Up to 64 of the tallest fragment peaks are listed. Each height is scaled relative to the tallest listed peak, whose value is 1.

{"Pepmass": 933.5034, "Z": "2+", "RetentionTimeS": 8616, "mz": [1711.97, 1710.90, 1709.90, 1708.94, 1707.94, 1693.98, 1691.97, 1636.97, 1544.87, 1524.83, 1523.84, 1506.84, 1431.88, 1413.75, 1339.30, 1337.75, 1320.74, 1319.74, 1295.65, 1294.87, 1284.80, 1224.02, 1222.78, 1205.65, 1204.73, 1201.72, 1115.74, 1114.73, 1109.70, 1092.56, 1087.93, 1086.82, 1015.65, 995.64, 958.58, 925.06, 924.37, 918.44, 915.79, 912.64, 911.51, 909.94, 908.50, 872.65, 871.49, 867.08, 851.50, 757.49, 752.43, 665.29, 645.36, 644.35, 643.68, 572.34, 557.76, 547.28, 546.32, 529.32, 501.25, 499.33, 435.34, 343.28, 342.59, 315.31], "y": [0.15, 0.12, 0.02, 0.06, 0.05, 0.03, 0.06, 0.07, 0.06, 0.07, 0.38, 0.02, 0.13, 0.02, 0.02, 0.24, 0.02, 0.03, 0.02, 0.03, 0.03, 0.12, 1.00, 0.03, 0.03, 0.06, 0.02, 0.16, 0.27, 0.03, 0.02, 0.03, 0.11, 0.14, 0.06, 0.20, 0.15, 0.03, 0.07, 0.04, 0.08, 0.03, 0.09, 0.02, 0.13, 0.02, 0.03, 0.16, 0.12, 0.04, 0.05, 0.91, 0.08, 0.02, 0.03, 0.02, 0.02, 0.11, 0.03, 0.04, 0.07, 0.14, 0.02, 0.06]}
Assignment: [+229.1629]-LWDINSGVSTQ[+0.9840]LFR, high
Modified residues: a TMT 6/10/11-plex tag on the N-terminus and deamidation on Q11
Chemical formula: C82[13C]4H133N20[15N]O25
Calculated monoisotopic mass: 1864.9886 Da
Precursor mass error: +2.0 ppm
Intensity explained: 77%
Cleavages seen: 12 of 13
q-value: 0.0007
Protein: Guanine nucleotide-binding protein (PAPYR_234, A0ABQ8UVT2)
Protein positions: 95-108
Neutral mass: 1864.992 Da
Order not fixed by the main ion series: T10-Q11
Identified fragments: a1 = 315.31, b1 = 343.28, y3 = 435.34, b2 = 529.32, b3 = 644.35, b3+i = 645.36, y5 = 665.29, y6 = 752.43, b4 = 757.49, y7 = 851.50, b5 = 871.49, b5+i = 872.65, y8 = 908.50, parent-18^2 = 924.37, b6 = 958.58, y9 = 995.64, b7 = 1015.65, y10-17 = 1092.56, y10 = 1109.70, b8 = 1114.73, b8+i = 1115.74, b9 = 1201.72, y11-18 = 1204.73, y11-17 = 1205.65, y11 = 1222.78, b10-18 = 1284.80, y12-18 = 1319.74, y12 = 1337.75, b11-18 = 1413.75, b11 = 1431.88, y13-17 = 1506.84, y13 = 1523.84, y13+i = 1524.83, b12 = 1544.87, b13 = 1691.97

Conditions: The sample was prepared from Paratrimastix pyriformis. Proteolysis was carried out with trypsin. MS/MS on Orbitrap Fusion, fragmentation by CID. Fragment m/z values are accurate only to about 0.5.